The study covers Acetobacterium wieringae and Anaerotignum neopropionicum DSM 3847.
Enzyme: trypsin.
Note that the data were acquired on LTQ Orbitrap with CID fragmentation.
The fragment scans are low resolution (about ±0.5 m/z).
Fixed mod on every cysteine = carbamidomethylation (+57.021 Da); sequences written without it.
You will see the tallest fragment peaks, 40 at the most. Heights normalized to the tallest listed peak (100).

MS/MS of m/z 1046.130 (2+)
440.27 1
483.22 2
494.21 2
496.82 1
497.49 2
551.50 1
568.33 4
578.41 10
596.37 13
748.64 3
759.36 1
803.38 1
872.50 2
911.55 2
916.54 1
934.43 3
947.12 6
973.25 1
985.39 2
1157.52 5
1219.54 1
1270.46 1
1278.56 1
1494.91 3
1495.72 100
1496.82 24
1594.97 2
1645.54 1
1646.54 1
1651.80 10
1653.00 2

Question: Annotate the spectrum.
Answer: 759.36 -> y7; 985.39 -> y9 +IL; 1157.52 -> y11 +TA; 1495.72 -> y14 +PQI; 748.64 -> y14++; 1651.80 -> y16 +GV; 911.55 -> y18++ +GI; 947.12 -> y19++ +A; 596.37 -> b7; 934.43 -> b10 +PQI; 1219.54 -> b13 +TAI; 578.41 -> b7-H2O; 803.38 -> b9-H2O; 568.33 -> a7; 1496.82 -> y14 13C; 1653.00 -> y16 13C

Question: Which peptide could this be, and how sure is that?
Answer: VVAGIGVPQITAILDVVEVAK
Match probability: 0.99